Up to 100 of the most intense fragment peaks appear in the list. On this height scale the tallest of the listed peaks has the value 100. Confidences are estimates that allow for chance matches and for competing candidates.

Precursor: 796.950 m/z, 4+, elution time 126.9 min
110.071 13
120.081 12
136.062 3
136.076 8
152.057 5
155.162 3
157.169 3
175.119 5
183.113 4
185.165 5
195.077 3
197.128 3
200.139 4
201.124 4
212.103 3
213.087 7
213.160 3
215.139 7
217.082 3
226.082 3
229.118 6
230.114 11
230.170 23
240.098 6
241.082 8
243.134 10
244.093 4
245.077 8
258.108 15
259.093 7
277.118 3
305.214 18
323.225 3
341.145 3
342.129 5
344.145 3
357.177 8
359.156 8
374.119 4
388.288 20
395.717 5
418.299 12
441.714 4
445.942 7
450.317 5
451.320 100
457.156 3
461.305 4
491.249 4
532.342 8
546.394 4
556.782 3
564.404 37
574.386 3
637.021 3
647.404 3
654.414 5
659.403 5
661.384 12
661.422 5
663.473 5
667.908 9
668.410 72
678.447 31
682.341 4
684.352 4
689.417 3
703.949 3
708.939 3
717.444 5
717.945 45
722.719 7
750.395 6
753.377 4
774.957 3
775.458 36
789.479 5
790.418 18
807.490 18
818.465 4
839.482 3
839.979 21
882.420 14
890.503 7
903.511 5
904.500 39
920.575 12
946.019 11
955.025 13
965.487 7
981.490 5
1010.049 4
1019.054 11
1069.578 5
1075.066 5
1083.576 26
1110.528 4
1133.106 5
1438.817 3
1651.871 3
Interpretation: [+304.2071]-LNEELK[+304.2071]VDEETQEVLENLK[+304.2071]
Match probability: 0.99
Also possible: none found
Formula: C121[13C]21H237N27[15N]6O47; Theoretical neutral mass: 3183.7696 Da; Explained intensity: 70%; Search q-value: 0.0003; Protein's organism: Homo sapiens; Precursor neutral mass: 3183.771 Da
Peak labels: 185.17 [int VL-28], 201.12 [int EV-28], 212.10 [int TQ-18], 213.16 [int VL], 215.14 [int EL-28], 217.08 [int DE-28], 226.08 [int NE-18], 229.12 [int EV], 230.11 [int TQ], 240.10 [int QE-18], 241.08 [int EE-18], 243.13 [int EL], 244.09 [int NE], 245.08 [int DE], 258.11 [int QE], 259.09 [int EE], 305.21 [whole tag], 341.15 [int ETQ-18], 344.15 [int VDE], 357.18 [int QEV], 359.16 [int ETQ], 374.12 [int DEE], 418.30 [b1], 451.32 [y1], 532.34 [b2], 546.39 [y2-18], 564.40 [y2], 647.40 [int K[+304.2071]VD], 659.40 [b6-18^2], 661.38 [b3], 661.42 [y3-17], 668.41 [b6^2], 678.45 [y3], 708.94 [b7-18^2], 717.95 [b7^2], 775.46 [b8^2], 789.48 [y4-18], 807.49 [y4], 839.98 [b9^2], 903.51 [b5], 904.50 [b10^2], 920.58 [y5], 946.02 [b11-18^2], 955.03 [b11^2], 1010.05 [b12-18^2], 1019.05 [b12^2], 1075.07 [b13-17^2], 1083.58 [b13^2], 1133.11 [b14^2]

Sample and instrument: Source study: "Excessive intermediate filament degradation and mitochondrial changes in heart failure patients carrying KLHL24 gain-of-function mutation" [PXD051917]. Sample organism: Homo sapiens. Digestion: trypsin. MS/MS on Orbitrap Exploris 480, fragmentation by HCD.